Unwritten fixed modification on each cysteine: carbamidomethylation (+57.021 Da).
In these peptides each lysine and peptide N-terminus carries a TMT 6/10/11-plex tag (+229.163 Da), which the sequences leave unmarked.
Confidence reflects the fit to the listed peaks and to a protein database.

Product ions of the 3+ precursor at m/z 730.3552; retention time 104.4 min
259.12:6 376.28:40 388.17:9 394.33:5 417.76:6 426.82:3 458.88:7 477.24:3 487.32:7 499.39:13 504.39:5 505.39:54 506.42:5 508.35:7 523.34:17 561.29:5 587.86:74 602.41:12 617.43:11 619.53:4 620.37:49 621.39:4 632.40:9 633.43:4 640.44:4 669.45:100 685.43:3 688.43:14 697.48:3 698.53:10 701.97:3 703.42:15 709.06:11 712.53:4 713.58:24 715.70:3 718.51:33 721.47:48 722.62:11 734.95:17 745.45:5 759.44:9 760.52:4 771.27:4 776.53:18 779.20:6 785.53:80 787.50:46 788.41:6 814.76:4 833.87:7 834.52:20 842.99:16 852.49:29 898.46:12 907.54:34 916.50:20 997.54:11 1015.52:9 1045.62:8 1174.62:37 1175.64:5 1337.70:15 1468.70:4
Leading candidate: CNIAVEEEYMTDEK (prob. 99%)
Matched intensity: 79%
Cleavages seen: 12 of 13
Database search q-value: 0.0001
Stretches of unproven order: C1-N2
Interpreted peaks:
m/z 376.28: y1
m/z 426.82: y5 2+
m/z 504.39: b2
m/z 505.39: y2
m/z 506.42: y2 isotope
m/z 508.35: y6 2+
m/z 523.34: b7 2+
m/z 587.86: b8 2+
m/z 602.41: y3-H2O
m/z 617.43: b3
m/z 620.37: y3
m/z 621.39: y3 isotope
m/z 669.45: b9 2+
m/z 688.43: b4
m/z 701.97: y9 2+
m/z 703.42: y4-H2O
m/z 721.47: y4
m/z 722.62: y4 isotope
m/z 734.95: b10 2+
m/z 759.44: a5
m/z 776.53: b11-H2O 2+
m/z 785.53: b11 2+
m/z 787.50: b5
m/z 788.41: b5 isotope
m/z 842.99: b12 2+
m/z 852.49: y5
m/z 898.46: b13-H2O 2+ or b6-H2O
m/z 907.54: b13 2+
m/z 916.50: b6
m/z 997.54: y6-H2O
m/z 1015.52: y6
m/z 1045.62: b7
m/z 1174.62: b8
m/z 1175.64: b8 isotope
m/z 1337.70: b9
m/z 1468.70: b10

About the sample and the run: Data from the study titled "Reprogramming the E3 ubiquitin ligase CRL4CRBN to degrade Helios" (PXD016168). Organism of origin: Homo sapiens. Sample conditions: run type: fraction series; strain: Jurkat; material: cells; health: T-cell acute lymphoblastic leukemia cell line; time: 4 hours; tmt channels: vehicle (DMSO) x3, ALV1 1 µM, ALV2 1 µM; fraction: 14. Cleavage enzyme: trypsin. Precursors were fragmented using CID; instrument: Orbitrap Fusion Lumos. MS2 resolution: low (0.5 m/z tolerance).